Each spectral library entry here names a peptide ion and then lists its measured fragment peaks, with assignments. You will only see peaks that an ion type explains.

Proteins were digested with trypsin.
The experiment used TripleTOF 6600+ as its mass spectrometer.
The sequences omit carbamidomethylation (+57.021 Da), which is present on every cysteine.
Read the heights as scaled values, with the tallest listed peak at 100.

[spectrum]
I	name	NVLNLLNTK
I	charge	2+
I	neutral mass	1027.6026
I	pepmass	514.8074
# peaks
129.102 <4> y1-H2O
186.122 <42> a2
214.121 <25> b2
248.160 <7> y2
327.200 <10> b3
441.243 <5> b4
475.280 <4> y4
554.333 <6> b5
588.369 <7> y5
702.414 <27> y6
815.499 <100> y7
How sure: 0.99

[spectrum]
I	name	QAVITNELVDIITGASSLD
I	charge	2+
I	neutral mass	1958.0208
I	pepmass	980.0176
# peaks
201.122 <17> int. SL
247.129 <43> y2
299.174 <49> b3
395.227 <17> b4-NH3
421.192 <27> y4
458.223 <12> int. ITNE
496.284 <12> b5-NH3
549.247 <21> y6
650.295 <100> y7
739.359 <17> b7-NH3
756.387 <24> b7
763.381 <53> y8
852.452 <22> b8-NH3
869.480 <37> b8
951.515 <17> b9-NH3
968.544 <56> b9
1065.568 <22> b10-H2O
1083.567 <46> b10
1178.644 <24> b11-H2O
1196.656 <70> b11
1309.752 <58> b12
How sure: 0.99